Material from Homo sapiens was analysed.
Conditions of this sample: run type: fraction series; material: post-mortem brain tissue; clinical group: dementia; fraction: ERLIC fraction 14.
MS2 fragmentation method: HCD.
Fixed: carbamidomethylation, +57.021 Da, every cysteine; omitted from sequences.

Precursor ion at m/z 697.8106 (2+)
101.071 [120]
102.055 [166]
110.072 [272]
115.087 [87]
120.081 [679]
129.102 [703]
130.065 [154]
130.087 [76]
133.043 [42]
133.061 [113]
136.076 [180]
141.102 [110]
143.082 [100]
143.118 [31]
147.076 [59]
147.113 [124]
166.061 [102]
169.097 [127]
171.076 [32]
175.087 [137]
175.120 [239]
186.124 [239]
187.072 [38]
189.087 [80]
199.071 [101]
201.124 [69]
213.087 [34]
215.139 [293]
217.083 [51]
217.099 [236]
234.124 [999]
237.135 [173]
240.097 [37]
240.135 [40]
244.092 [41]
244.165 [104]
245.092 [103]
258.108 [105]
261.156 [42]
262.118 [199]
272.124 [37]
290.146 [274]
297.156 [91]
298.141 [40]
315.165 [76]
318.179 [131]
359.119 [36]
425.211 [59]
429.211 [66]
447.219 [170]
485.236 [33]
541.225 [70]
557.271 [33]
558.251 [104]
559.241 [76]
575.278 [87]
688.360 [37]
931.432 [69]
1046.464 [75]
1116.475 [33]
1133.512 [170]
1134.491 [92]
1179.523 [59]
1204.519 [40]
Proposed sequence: NFSDN[Deamidated]QLQEGKN (confidence 60%); alternatively NFSDNQ[Deamidated]LQEGKN (confidence 35%)
Source protein: Transgelin-2 (TAGLN2, P37802)
Organism: Homo sapiens
Precursor neutral mass: 1393.607 Da
Peak identities for the leading candidate: a2 at 234.124; immonium F at 120.081; b2 at 262.118; y4 at 447.219; y10 at 1133.512; immonium E at 102.055; y3 at 318.179; immonium Q at 101.071; y1 at 133.061; y5-NH3 at 558.251; b2-NH3 at 245.092; b10 at 1134.491; EGK-H2O internal at 297.156; y5 at 575.278; EGK internal at 315.165; y9 at 1046.464; y8 at 931.432; y4-H2O at 429.211; y2 at 261.156; y6 at 688.360; DN[Deamidated]Q internal at 359.119; y5-H2O at 557.271; b10-H2O at 1116.475; N[Deamidated]QLQ internal at 485.236